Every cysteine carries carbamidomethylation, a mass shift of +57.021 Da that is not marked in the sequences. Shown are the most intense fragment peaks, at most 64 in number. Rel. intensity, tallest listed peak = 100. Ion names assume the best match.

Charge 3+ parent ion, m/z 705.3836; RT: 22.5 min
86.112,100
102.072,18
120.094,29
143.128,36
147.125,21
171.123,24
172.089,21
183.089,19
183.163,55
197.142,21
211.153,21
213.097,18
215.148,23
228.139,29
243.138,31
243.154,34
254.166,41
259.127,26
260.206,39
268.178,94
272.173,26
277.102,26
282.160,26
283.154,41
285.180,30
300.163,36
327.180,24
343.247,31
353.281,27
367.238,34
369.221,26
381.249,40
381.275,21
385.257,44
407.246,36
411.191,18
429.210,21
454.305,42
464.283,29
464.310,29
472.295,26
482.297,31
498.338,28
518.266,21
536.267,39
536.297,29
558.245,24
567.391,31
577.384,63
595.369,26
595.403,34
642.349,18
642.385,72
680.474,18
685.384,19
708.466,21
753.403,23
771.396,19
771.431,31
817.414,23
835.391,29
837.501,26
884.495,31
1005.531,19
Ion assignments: 260.206 = y_2; 407.246 = y_3; 536.267 = y_4; 835.391 = y_7; 1005.531 = y_9; 381.249 = b_4; 482.297 = b_5; 595.369 = b_6; 708.466 = b_7; 837.501 = b_8; 518.266 = y_4-H2O; 642.385 = y_6-CH4SO; 771.431 = y_7-CH4SO; 817.414 = y_7-H2O; 464.283 = b_5-H2O; 577.384 = b_6-H2O; 454.305 = a_5; 567.391 = a_6; 680.474 = a_7
Suggested sequence: PLGITLLEASNGLEGLEM(+15.99)LK (prob. 99%)
Calculated monoisotopic mass: 2113.1341 Da | Mass error: -2.4 ppm | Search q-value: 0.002 | Measured neutral mass: 2113.129 Da

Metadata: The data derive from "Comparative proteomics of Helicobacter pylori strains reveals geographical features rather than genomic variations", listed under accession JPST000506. Conditions of this sample: organism: Helicobacter pylori. The protease here was trypsin.